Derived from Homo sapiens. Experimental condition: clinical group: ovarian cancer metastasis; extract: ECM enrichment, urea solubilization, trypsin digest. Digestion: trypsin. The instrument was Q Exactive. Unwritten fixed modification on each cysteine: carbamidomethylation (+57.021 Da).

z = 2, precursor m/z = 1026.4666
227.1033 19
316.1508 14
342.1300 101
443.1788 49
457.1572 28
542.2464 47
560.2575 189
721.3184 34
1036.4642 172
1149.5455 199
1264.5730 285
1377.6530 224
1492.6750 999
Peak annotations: 560.2575 y5 | 721.3184 b7 | 1036.4642 b10 | 1149.5455 b11 | 1264.5730 b12 | 1377.6530 b13 | 1492.6750 b14 | 316.1508 y3-18 | 542.2464 y5-18 | 227.1033 int. PE | 342.1300 int. DPE | 443.1788 int. PEDT | 457.1572 int. DPED
Best hit: KGEFSGDDSLLDLDPEDTV (fairly high)
Modifications: none; Molecular formula: C87H134N20O37; Mass error: -1.6 ppm; Bonds covered: 6 of 18; Neutral mass: 2050.919 Da; Cleavage: one end was not made by the enzyme; Order not fixed by the main ion series: K1-D7, D8-L10, P15-V19